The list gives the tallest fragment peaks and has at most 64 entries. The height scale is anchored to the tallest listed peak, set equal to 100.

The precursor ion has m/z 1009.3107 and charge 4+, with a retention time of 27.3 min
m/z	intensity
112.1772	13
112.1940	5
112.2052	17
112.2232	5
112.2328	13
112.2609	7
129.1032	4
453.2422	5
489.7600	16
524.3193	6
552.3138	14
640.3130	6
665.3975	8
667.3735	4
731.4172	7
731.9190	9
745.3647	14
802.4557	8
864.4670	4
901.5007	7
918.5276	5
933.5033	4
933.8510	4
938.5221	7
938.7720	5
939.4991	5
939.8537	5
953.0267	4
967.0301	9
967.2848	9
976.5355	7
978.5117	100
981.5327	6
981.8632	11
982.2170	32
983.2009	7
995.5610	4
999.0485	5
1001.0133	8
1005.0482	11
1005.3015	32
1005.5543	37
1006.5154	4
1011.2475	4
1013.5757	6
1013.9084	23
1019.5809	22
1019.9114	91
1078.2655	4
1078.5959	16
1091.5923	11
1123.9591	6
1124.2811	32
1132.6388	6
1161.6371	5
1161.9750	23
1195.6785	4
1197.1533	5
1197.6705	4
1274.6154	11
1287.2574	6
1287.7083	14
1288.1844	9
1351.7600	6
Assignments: 453.2422 [b6], 489.7600 [y9++], 524.3193 [a7], 552.3138 [b7], 640.3130 [y6], 665.3975 [b8], 667.3735 [y12++], 731.4172 [y13++], 731.9190 [y13++ 13C], 802.4557 [b9], 967.0301 [b20++], 978.5117 [y9], 981.8632 [b29+++], 1005.0482 [precursor-NH3++++], 1005.3015 [precursor-NH3++++ 13C], 1005.5543 [precursor-NH3++++ 13C2], 1019.5809 [b30+++], 1078.2655 [y30+++], 1091.5923 [y10], 1123.9591 [y31+++], 1161.6371 [y32+++]
Suggested sequence: LGGGPAVIHGTANHPNLVARLEIVADKNKIPLQHEAAGR
Conf.: 0.90
Mods: none | Elemental formula: C177H293N57O51 | Calculated monoisotopic mass: 4033.2086 Da | Matched intensity: 41% | Cleavages seen: 10 of 38 | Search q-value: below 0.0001 | Organism: Akkermansia muciniphila

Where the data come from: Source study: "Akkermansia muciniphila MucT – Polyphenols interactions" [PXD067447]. The sample is from Akkermansia muciniphila ATCC BAA-835. Sample conditions: strain: MucT (ATCC BAA-835); material: cells; medium: basal medium; treatment: vehicle control; time: 21 h. The protease here was trypsin. Spectra from Orbitrap Exploris 480, fragmentation method HCD.